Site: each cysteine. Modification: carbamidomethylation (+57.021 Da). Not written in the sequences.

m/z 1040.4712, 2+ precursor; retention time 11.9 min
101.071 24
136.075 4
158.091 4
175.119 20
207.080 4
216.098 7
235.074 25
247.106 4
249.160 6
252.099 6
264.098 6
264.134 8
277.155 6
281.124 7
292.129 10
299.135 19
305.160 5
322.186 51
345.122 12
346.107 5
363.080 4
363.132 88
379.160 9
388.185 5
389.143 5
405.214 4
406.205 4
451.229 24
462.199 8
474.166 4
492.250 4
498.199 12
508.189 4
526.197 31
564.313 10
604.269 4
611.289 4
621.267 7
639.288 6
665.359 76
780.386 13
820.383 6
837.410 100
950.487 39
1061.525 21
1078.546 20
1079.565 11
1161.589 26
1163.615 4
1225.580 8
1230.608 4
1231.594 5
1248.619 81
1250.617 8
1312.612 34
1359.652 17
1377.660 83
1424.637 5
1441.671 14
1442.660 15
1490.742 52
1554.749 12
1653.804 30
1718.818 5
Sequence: M(ox)SQYLESM(ox)QIGDTIEFR
Reliability: 99%
Other contenders: n/a
Formula: C88H138N22O32S2; Monoisotopic mass: 2078.9289 Da; Intensity explained: 89%; Backbone bonds with an ion: 15 of 16; Residues whose order the peaks leave open: M1-S2
Peak labels: 101.071 imm Q, 136.075 imm Y, 158.091 y(1)-17, 175.119 y(1), 207.080 a(2), 216.098 int. SQ, 235.074 b(2), 249.160 int. YL-28, 264.134 int. QY-28, 277.155 int. YL, 292.129 int. QY, 299.135 b(3)-64, 305.160 y(2)-17, 322.186 y(2), 345.122 b(3)-18, 346.107 b(3)-17, 363.132 b(3), 379.160 int. SQY, 405.214 int. QYL, 451.229 y(3), 462.199 b(4)-64, 498.199 a(4), 508.189 b(4)-18, 526.197 b(4), 564.313 y(4), 621.267 b(5)-18, 639.288 b(5), 665.359 y(5), 780.386 y(6), 820.383 y(7)-17, 837.410 y(7), 950.487 y(8), 1061.525 y(9)-17, 1078.546 y(9), 1161.589 y(10)-64, 1225.580 y(10), 1248.619 y(11)-64, 1312.612 y(11), 1377.660 y(12)-64, 1424.637 y(12)-17, 1441.671 y(12), 1490.742 y(13)-64, 1554.749 y(13), 1653.804 y(14)-64

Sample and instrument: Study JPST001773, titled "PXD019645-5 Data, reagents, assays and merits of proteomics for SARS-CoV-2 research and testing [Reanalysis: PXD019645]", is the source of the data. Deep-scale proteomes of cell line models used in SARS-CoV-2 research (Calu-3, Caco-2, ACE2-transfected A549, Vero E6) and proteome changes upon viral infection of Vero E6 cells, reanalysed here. Protease: trypsin. Acquired on Orbitrap Fusion Lumos.